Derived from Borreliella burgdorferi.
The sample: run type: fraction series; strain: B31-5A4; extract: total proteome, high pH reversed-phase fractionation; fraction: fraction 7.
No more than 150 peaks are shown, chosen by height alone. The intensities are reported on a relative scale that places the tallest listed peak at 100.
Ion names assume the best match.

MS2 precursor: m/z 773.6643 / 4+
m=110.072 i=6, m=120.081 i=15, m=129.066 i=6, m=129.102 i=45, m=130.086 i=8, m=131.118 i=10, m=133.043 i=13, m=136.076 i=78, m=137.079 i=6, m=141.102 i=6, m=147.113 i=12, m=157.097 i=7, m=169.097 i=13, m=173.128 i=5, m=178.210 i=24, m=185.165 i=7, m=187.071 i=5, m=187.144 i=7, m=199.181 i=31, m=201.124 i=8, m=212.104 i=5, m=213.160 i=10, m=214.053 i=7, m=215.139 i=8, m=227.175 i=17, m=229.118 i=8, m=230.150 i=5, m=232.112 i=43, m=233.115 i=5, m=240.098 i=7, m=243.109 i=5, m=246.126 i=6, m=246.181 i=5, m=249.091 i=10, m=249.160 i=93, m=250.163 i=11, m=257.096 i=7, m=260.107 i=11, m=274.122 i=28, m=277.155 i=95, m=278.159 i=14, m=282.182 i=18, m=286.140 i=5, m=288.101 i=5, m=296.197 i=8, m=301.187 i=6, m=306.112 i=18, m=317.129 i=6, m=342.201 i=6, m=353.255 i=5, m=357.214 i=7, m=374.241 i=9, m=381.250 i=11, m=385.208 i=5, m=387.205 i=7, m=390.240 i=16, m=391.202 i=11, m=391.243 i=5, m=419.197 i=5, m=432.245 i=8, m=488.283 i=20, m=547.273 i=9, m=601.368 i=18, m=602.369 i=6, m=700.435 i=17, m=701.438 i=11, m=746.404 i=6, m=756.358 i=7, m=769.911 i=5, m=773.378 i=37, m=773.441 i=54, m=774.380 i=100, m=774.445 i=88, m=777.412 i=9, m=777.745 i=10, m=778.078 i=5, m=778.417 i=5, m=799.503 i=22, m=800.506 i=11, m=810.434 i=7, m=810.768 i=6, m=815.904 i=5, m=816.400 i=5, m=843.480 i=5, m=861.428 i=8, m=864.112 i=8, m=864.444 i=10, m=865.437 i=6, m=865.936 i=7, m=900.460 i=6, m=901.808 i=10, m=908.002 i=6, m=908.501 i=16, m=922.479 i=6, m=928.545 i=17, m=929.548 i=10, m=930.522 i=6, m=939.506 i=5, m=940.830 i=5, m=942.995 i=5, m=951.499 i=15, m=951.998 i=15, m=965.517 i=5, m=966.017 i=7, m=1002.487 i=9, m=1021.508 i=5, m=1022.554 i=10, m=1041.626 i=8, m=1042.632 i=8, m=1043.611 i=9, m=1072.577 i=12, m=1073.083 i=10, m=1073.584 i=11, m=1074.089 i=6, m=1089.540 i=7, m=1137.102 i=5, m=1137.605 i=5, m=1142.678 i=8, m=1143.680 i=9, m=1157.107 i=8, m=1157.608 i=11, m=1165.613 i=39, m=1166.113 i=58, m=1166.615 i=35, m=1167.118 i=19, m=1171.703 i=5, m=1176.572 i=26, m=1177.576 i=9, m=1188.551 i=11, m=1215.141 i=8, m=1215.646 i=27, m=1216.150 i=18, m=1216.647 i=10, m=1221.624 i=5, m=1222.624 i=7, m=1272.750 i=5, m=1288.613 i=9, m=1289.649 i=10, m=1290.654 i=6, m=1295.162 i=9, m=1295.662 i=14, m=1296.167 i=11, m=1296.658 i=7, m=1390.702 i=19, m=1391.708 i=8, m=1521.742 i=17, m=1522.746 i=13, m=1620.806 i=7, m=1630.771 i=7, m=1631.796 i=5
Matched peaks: 147.113 y1 +K, 246.181 y2 +V, 374.241 y3 +Q, 488.283 y4 +N, 601.368 y5 +L, 301.187 y5++, 700.435 y6 +V, 799.503 y7 +V, 928.545 y8 +E, 1041.626 y9 +L, 1142.678 y10 +T, 843.480 y15++, 908.002 y16++ +E, 965.517 y17++ +D, 1072.577 y19++ +TL, 1137.102 y20++ +E, 1165.613 y21++ +G, 777.412 y21+++, 1215.141 y22++ +V, 810.434 y22+++, 1295.162 y23++ +C[Carbamidomethyl], 277.155 b2 +YL, 390.240 b3 +I, 129.102 y1-H2O, 130.086 y1-NH3, 357.214 y3-NH3, 1157.107 y21-NH3++, 249.160 a2, 157.097 int(VG), 185.165 int(VL-CO), 187.071 int(GE), 187.144 int(TL-CO), 199.181 int(LI-CO), 201.124 int(LD-CO), 213.160 int(VL), 215.139 int(TL), 227.175 int(LI), 229.118 int(LD), 230.150 int(KT), 232.112 int(C[Carbamidomethyl]V-CO), 243.109 int(NQ), 246.126 int(LC[Carbamidomethyl]-CO), 260.107 int(C[Carbamidomethyl]V), 274.122 int(LC[Carbamidomethyl]), 286.140 int(VGE), 317.129 int(C[Carbamidomethyl]VG), 342.201 int(LEV), 387.205 int(ILC[Carbamidomethyl]), 133.043 C(cam) immonium, 136.076 Y immonium, 137.079 Y immonium M+1, 233.115 int(C[Carbamidomethyl]V-CO) M+1, 250.163 a2 M+1, 278.159 b2 M+1, 391.243 b3 M+1, 602.369 y5 M+1, 701.438 y6 M+1, 777.745 y21+++ M+1, 778.078 y21+++ M+2, 778.417 y21+++ M+3, 800.506 y7 M+1, 810.768 y22+++ M+1, 929.548 y8 M+1, 966.017 y17++ M+1, 1042.632 y9 M+1, 1073.083 y19++ M+1, 1073.584 y19++ M+2, 1074.089 y19++ M+3, 1137.605 y20++ M+1, 1143.680 y10 M+1, 1157.608 y21-NH3++ M+1, 1166.113 y21++ M+1, 1166.615 y21++ M+2, 1167.118 y21++ M+3, 1295.662 y23++ M+1, 1296.167 y23++ M+2, 1296.658 y23++ M+3
Sequence: YLILC[Carbamidomethyl]VGETLDERDSGKTLEVVLNQVK (prob. 99%)
Mods: carbamidomethylation on C5 | Matched intensity: 56% | Bonds covered: 20 of 26 | Residues the ladder does not order: Y1-L2, T9-L10, R13-K17